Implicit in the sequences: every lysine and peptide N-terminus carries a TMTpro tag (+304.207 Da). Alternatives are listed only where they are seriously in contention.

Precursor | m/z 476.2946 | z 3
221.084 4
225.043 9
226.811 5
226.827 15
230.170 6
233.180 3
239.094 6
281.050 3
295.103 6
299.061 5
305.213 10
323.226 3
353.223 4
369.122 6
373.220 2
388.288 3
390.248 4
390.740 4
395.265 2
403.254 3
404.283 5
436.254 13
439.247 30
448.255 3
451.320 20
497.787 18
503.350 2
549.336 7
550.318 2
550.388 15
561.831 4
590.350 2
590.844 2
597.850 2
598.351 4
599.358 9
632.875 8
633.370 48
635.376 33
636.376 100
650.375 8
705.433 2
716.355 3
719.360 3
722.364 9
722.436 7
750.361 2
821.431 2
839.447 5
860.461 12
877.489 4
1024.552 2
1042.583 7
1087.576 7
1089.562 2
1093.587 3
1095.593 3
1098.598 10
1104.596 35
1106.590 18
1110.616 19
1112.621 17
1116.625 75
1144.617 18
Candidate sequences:
- MLRGDVK, 98%
Mods: only the fixed ones
Molecular formula: C50[13C]14H113N13[15N]4O16S
Mass error: -0.2 ppm
Bonds covered: 5 of 6
Neutral mass: 1425.862 Da
Residues whose order the peaks leave open: G4-D5
Annotation: 305.213 = tag ion; 353.223 = b3(2+); 373.220 = b4-NH3(2+); 436.254 = b1; 439.247 = b5(2+); 451.320 = y1; 549.336 = b2; 550.388 = y2; 705.433 = b3; 722.436 = y4; 860.461 = b5-NH3; 877.489 = b5

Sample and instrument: The peptides come from proteins digested with trypsin. The instrument in this experiment was Orbitrap Fusion Lumos.